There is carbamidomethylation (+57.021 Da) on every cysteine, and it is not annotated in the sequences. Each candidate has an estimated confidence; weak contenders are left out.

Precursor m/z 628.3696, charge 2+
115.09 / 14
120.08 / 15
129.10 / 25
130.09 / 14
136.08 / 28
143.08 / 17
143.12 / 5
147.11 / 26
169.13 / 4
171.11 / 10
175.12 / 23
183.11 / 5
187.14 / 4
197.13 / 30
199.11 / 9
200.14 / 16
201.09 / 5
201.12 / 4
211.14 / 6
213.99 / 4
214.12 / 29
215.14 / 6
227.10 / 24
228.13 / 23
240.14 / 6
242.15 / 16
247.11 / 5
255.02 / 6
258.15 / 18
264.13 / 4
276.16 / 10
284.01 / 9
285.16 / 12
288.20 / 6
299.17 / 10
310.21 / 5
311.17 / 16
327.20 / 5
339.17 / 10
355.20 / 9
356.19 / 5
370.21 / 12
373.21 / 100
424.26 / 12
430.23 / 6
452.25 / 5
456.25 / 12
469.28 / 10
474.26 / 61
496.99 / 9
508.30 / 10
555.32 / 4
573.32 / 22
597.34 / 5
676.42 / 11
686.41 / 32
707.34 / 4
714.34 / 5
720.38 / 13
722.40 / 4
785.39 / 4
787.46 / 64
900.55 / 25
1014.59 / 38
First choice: AAVNLTLVTPEK (confidence 99%)
Modified residues: none | Chemical formula: C56H98N14O18 | Mass error: +5.0 ppm | Share of listed intensity explained: 74% | Bonds covered: 10 of 11 | Precursor neutral mass: 1254.725 Da | Order taken from the database: none
Peaks accounted for: a2 at 115.09, y1-H2O at 129.10, y1-NH3 at 130.09, b2 at 143.08, internal AV-CO at 143.12, y1 at 147.11, internal AV at 171.11, internal VT-H2O at 183.11, internal LT-CO at 187.14, internal LT-H2O at 197.13, internal TP at 199.11, internal NL-CO at 200.14, internal VT at 201.12, internal VN at 214.12, internal LT at 215.14, internal PE at 227.10, internal NL at 228.13, b3 at 242.15, y2-H2O at 258.15, y2 at 276.16, internal AVN at 285.16, internal VNL at 327.20, b4-NH3 at 339.17, y3-H2O at 355.20, b4 at 356.19, y3 at 373.21, b5-NH3 at 452.25, y4-H2O at 456.25, b5 at 469.28, y4 at 474.26, y5-H2O at 555.32, y5 at 573.32, y6 at 686.41, y7 at 787.46, y8 at 900.55, y9 at 1014.59

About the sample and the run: Taxon: Homo sapiens. Fragmentation was carried out by HCD.